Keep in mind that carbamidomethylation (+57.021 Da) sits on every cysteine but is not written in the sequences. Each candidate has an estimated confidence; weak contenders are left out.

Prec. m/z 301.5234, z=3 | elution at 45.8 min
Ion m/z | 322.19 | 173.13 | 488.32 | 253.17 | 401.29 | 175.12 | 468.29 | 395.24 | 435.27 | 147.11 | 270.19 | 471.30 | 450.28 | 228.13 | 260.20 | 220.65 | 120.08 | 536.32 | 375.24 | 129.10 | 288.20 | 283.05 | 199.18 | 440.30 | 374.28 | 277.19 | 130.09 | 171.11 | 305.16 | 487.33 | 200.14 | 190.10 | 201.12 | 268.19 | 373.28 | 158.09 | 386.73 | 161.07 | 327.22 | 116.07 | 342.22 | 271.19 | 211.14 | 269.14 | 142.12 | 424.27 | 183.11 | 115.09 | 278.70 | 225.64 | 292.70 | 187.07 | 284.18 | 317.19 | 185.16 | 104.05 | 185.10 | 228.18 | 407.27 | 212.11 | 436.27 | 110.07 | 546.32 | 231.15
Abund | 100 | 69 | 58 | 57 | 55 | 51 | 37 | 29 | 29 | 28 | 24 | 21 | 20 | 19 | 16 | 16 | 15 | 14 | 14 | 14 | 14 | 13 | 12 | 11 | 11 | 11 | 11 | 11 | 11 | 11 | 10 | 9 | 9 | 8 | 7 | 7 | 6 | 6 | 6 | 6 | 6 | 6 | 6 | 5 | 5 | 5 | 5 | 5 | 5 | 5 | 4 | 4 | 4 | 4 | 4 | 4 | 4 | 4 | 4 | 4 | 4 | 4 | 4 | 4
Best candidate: LRPTLFR 99%
Mods: none; Monoisotopic mass: 901.5498 Da; Mass error: -1.5 ppm; Intensity explained: 43%; Bonds covered: 6 of 6; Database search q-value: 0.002; Residues the ladder does not order: none
Identified fragments: 175.12 y(1); 322.19 y(2); 435.27 y(3); 536.32 y(4); 317.19 y(5)^2; 395.24 y(6)^2; 270.19 b(2); 468.29 b(4); 158.09 y(1)-NH3; 305.16 y(2)-NH3; 386.73 y(6)-NH3^2; 253.17 b(2)-NH3; 450.28 b(4)-H2O; 225.64 b(4)-H2O^2; 440.30 a(4); 120.08 immonium F

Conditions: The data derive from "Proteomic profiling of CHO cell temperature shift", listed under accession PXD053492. Sampled organism(s): Cricetulus griseus. The sample: strain: CHO-K1 (monoclonal antibody producing); material: cells; medium: SFM-II; treatment: 37 °C (no shift). Protease used: trypsin. Mass spectrometer Orbitrap Eclipse, fragmentation HCD.